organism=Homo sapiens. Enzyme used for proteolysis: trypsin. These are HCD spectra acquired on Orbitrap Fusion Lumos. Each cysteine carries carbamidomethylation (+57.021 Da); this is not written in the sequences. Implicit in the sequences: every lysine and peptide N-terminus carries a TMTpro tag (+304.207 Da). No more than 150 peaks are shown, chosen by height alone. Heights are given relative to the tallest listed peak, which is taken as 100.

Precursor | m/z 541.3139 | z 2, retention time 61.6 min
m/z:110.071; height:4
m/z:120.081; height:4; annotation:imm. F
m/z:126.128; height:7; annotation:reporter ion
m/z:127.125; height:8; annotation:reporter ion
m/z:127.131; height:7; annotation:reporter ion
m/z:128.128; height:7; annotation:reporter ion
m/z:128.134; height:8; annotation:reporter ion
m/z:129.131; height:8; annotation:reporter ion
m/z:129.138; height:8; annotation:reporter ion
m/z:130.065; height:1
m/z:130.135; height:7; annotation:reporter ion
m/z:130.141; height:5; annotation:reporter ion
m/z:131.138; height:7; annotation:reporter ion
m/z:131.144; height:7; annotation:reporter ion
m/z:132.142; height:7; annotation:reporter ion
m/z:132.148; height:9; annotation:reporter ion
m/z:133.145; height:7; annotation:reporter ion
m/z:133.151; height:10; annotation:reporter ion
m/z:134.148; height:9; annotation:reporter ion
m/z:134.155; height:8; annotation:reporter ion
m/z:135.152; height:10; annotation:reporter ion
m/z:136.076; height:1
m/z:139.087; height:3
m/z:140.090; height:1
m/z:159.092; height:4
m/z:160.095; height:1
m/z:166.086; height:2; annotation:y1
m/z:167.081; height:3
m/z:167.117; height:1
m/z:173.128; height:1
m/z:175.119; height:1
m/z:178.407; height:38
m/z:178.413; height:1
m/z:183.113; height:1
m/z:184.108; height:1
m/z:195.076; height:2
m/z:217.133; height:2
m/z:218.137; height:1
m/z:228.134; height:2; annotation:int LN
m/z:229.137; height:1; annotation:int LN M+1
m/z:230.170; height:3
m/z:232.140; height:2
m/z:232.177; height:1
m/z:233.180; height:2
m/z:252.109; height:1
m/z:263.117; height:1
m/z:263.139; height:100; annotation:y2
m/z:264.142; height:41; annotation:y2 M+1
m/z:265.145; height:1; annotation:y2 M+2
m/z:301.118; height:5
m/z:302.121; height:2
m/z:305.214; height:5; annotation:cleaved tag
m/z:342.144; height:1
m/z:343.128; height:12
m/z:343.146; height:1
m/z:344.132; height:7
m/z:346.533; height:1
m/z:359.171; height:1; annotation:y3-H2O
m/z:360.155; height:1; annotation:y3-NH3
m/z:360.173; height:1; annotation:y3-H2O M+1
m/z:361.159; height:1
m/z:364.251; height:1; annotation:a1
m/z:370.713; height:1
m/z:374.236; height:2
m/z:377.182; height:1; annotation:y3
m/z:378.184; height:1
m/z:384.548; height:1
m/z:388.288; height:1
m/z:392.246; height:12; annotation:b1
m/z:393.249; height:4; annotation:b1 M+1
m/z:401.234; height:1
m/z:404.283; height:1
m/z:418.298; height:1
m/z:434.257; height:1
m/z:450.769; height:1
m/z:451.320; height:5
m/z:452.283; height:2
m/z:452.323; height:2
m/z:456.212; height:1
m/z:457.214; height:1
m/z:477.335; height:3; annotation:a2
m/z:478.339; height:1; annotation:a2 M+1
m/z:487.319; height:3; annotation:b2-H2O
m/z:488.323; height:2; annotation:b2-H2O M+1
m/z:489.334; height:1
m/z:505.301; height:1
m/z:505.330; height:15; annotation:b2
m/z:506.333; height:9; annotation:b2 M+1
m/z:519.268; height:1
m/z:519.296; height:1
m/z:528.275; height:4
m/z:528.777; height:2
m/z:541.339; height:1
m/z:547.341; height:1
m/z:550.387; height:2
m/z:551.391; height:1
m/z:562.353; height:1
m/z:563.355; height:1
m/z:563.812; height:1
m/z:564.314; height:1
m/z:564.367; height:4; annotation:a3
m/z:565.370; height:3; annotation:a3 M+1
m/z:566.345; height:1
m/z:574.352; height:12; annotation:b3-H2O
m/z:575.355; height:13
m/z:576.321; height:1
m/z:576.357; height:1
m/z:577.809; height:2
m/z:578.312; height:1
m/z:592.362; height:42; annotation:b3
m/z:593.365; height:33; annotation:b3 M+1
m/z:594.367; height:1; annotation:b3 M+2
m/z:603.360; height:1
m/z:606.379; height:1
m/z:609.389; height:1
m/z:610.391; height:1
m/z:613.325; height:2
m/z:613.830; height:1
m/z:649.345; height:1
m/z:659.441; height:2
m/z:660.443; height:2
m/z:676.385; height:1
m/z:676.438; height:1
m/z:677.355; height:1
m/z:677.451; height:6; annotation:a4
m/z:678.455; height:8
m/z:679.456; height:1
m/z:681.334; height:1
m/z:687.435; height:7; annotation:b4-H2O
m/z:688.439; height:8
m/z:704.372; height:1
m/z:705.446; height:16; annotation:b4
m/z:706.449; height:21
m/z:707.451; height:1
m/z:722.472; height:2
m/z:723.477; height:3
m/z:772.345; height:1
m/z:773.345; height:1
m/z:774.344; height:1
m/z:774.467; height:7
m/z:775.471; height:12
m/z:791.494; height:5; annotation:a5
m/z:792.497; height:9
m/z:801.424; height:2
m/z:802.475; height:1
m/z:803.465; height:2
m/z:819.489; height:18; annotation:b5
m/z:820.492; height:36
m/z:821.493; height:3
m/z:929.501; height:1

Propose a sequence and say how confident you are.
SLSLNPF (almost certain, 99%)

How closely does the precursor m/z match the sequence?
Taking 541.3143 as the calculated m/z, the error equals -0.7 ppm.

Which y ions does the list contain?
y1, y2 and y3.